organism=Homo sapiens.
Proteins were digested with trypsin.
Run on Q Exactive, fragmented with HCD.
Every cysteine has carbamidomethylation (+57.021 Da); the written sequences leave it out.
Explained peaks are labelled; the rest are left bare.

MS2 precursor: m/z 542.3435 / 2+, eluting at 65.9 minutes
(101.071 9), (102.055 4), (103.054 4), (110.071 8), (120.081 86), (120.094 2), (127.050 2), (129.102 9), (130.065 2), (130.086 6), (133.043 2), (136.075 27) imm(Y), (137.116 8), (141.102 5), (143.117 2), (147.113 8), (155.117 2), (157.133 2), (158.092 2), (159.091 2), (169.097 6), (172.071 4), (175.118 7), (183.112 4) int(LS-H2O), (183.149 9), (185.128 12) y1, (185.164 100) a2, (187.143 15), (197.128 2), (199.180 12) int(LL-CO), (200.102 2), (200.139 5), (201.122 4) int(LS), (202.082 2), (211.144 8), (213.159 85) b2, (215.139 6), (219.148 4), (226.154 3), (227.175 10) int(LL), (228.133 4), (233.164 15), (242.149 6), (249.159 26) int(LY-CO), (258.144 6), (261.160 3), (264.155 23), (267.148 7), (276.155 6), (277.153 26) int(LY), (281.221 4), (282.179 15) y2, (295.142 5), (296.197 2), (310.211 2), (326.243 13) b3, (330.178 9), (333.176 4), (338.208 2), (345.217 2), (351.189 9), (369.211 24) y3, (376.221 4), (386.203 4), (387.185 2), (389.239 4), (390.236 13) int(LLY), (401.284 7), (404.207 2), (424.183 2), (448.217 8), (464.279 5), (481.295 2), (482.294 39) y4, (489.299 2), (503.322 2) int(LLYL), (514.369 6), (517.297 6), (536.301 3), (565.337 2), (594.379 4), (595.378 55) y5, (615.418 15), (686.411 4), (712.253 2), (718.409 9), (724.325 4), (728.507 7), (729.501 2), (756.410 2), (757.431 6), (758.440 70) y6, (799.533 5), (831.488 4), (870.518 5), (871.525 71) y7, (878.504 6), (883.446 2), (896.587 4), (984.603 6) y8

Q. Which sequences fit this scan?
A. VLLYLLSPR[+10.0083]
How sure: 99%

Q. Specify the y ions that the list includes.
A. y1, y2, y3, y4, y5, y6, y7 and y8.

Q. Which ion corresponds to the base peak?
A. You are looking at a2 at m/z 185.164, which corresponds to the first 2 residues (VL), charge 1+, minus CO.

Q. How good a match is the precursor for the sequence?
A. Expected m/z 542.3436; deviation -0.3 ppm.